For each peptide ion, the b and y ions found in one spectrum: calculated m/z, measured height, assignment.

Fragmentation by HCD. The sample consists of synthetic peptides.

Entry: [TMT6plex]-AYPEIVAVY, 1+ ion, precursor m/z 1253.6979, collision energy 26
301.207[100] b1 | 464.271[490] b2 | 561.323[20] b3 | 690.366[300] b4 | 790.435[100] y7 | 803.450[590] b5 |
902.518[800] b6 | 953.498[60] y8 | 973.556[860] b7 | 1072.624[1000] b8

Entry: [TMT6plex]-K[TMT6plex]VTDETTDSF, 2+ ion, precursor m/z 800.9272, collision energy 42
166.086[700] y1 | 253.118[367] y2 | 516.310[1000] b5 2+ | 566.834[333] b6 2+ | 587.428[666] b1 | 617.358[67] b7 2+ |
674.872[500] b8 2+ | 686.497[167] b2 | 787.544[33] b3 | 902.571[500] b4 | 1031.614[133] b5

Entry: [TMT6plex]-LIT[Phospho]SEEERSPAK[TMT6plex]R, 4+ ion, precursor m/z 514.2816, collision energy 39
175.119[590] y1 | 315.205[230] y6 3+ | 343.254[510] b1 | 350.737[200] y4 2+ | 358.219[1000] y7 3+ | 394.253[300] y5 2+ |
401.233[480] y8 3+ | 456.338[210] b2 | 473.258[250] y10 3+ | 601.346[730] y8 2+ | 709.383[90] y10 2+

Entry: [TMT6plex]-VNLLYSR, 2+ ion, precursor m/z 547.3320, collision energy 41
175.119[630] y1 | 262.151[110] y2 | 329.239[240] b1 | 383.216[10] y6 2+ | 425.214[110] y3 | 443.282[710] b2 |
538.298[130] y4 | 556.366[1000] b3 | 651.382[90] y5 | 669.450[590] b4 | 765.425[250] y6 | 832.513[100] b5

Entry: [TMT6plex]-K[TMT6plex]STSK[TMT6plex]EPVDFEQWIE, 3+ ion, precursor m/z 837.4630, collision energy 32
148.060[91] y1 | 261.145[273] y2 | 294.218[18] b1 2+ | 447.224[55] y3 | 587.428[73] b1 | 610.403[73] b5 2+ |
674.924[327] b6 2+ | 723.450[36] b7 2+ | 772.984[146] b8 2+ | 830.498[637] b9 2+ | 904.032[127] b10 2+ | 968.553[528] b11 2+ |
1032.583[1000] b12 2+ | 1125.622[127] b13 2+ | 1348.840[18] b6

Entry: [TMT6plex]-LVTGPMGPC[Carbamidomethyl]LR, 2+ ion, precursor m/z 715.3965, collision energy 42
175.119[660] y1 | 288.203[100] y2 | 343.254[1000] b1 | 442.323[440] b2 | 543.370[220] b3 | 545.286[80] y4 |
600.392[530] b4 | 602.308[110] y5 | 697.445[40] b5 | 733.348[30] y6 | 828.485[160] b6 | 830.401[130] y7 |
885.507[190] b7 | 887.423[200] y8 | 988.470[210] y9 | 1087.539[200] y10

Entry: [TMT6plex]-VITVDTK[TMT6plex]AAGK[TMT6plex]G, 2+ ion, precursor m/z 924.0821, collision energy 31
329.239[670] b1 | 442.323[420] b2 | 490.319[240] y3 | 543.370[270] b3 | 545.853[1000] y7 2+ | 561.356[200] y4 |
642.439[210] b4 | 757.466[640] b5 | 759.966[400] y11 2+ | 886.566[600] b11 2+ | 1090.698[520] y7 | 1205.725[440] y8 |
1304.794[280] y9 | 1405.842[370] y10 | 1518.926[330] y11